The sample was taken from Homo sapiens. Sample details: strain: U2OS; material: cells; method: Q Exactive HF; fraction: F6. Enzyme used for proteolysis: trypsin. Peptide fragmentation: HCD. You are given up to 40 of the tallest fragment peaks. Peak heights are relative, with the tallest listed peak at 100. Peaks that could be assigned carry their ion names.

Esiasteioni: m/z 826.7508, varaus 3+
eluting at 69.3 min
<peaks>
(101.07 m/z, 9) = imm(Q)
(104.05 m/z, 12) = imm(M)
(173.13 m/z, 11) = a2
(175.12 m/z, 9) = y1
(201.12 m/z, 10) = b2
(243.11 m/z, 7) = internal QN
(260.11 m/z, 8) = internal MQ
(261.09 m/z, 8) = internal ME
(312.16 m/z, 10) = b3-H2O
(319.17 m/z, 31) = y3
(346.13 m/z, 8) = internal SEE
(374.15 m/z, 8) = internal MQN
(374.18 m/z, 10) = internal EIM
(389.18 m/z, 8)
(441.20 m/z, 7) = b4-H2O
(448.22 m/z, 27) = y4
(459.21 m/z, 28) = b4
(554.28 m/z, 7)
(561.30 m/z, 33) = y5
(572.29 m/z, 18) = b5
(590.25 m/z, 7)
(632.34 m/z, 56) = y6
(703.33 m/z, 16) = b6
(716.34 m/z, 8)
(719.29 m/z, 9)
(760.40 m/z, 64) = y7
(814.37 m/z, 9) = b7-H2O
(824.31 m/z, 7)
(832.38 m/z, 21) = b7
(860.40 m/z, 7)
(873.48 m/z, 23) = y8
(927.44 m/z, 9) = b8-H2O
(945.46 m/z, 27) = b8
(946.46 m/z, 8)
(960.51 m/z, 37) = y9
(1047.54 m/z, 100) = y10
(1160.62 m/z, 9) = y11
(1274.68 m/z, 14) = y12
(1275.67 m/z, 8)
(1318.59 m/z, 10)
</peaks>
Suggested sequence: LSEEIMEIMQNLSSIQALEGSR
Probability: 0.99
Calculated mass: 2477.2142 Da; Mass error: +6.6 ppm; From protein: Centromere protein R (ITGB3BP, Q13352); Organism: Homo sapiens; Order taken from the database: L1-S2, M9-Q10, G20-S21